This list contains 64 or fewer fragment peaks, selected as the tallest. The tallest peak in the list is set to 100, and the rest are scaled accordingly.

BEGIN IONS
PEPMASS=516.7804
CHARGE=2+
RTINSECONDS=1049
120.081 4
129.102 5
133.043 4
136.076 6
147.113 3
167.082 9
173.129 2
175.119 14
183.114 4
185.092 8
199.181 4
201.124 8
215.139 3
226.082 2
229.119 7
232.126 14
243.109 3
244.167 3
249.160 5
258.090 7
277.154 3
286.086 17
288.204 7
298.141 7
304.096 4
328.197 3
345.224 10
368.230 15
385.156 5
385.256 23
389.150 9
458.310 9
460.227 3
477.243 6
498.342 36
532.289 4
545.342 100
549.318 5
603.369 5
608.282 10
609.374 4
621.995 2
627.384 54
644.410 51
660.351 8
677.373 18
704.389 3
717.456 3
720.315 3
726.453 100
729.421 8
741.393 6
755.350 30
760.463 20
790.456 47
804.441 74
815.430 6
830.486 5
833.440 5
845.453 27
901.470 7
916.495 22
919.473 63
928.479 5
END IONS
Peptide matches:
1. LDC(+57.02)VSLIGR	secure
Modified residues: carbamidomethylation on C3
Formula: C43H77N13O14S
Theoretical neutral mass: 1031.5434 Da
Mass error: +2.8 ppm
Cleavages seen: 7 of 8
Protein's organism: Toxoplasma gondii
Fragment ions:
  133.04 immonium C(cam)
  175.12 y1
  201.12 a2
  229.12 b2
  328.20 y3-NH3
  345.22 y3
  389.15 b3
  458.31 y4
  460.23 int. C(+57.02)VSL
  545.34 y5
  627.38 y6-NH3
  644.41 y6
  804.44 y7
  919.47 y8

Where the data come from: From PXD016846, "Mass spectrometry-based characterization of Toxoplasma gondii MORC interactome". Organisms in this study: Toxoplasma gondii RH and Toxoplasma gondii PRU. The study asks which proteins bind the Toxoplasma gondii MORC protein, a transcriptional repressor of sexual commitment. HA-Flag-tagged MORC was affinity purified from tachyzoites of two strains (RH and Pru, both lacking ku80), and the co-purified proteins were separated by gel and identified by tandem mass spectrometry. The sample: genotype: HA-Flag-tagged MORC, ku80 knockout; material: parasite cell extract, affinity purified eluate gel band; treatment: anti-FLAG pull-down of MORC. Proteins were cut into peptides with trypsin.